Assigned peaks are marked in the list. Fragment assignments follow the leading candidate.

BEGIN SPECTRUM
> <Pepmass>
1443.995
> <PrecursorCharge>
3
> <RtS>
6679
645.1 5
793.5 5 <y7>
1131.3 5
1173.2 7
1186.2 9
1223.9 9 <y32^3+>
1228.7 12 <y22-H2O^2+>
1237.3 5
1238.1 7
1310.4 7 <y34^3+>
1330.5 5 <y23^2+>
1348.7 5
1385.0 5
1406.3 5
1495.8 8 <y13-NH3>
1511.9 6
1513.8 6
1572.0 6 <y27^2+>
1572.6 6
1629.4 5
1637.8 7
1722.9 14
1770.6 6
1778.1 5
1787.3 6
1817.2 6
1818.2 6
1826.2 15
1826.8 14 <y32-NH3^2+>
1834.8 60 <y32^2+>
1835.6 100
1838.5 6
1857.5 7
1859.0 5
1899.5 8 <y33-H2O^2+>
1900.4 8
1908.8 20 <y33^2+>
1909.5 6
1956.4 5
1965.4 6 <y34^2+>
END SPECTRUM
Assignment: DTANLFPQTSLTLHMWPDTEGTFN[Deamidated]VEC[Carbamidomethyl]LTTDHYTGGMK
Reliability: tentative
Alternatives: DTANLFPQTSLTLHMWPDTEGTFNVEC[Carbamidomethyl]LTTDHYTGGMK at M+1 (speculative); DTANLFPQ[Deamidated]TSLTLHMWPDTEGTFNVEC[Carbamidomethyl]LTTDHYTGGMK (speculative)
Neutral mass: 4328.963 Da

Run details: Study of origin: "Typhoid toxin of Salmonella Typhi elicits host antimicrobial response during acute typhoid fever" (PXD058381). Taxonomy: Homo sapiens. Plasma proteomics of human participants challenged with wild-type toxigenic or toxin-negative Salmonella Typhi, compared with uninfected baseline samples. The study asks which host proteins are released in response to typhoid toxin during bacteraemia. The proteins underwent trypsin digestion. Spectra were acquired by CID fragmentation; the instrument was LTQ Orbitrap Elite. Low-resolution MS/MS; allow 0.5 m/z on fragment masses.